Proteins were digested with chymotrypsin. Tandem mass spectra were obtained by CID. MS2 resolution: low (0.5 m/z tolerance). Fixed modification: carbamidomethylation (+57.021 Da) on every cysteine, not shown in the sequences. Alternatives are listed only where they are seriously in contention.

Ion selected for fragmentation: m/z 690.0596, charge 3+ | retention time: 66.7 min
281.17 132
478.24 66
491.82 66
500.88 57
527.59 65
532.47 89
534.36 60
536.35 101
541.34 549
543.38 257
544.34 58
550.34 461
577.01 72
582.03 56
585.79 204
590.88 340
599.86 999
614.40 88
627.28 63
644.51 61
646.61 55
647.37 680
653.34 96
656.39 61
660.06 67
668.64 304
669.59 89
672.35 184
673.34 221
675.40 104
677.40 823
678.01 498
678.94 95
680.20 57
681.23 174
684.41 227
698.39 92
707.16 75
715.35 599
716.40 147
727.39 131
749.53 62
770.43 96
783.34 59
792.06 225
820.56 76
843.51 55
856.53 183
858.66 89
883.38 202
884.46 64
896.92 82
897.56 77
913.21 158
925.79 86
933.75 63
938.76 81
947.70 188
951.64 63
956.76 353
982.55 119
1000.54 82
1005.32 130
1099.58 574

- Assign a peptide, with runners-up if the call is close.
  RSGSVIDQSRVLNLGPITR
Probability correct: 99%

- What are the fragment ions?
  491.82 y9^2
543.38 y5
544.34 y5 13C
656.39 y6
677.40 y12^2
707.16 b13^2
715.35 b7
716.40 b7 13C
770.43 y7
792.06 b15^2
843.51 b8
883.38 y8
896.92 b17^2
913.21 y17^2
947.70 b18^2 or y18-H2O^2
956.76 y18^2
982.55 y9

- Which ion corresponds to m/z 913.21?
  Ion: y17^2. m/z: 913.21. Corresponds to the last 17 residues (GSVIDQSRVLNLGPITR), charge 2+.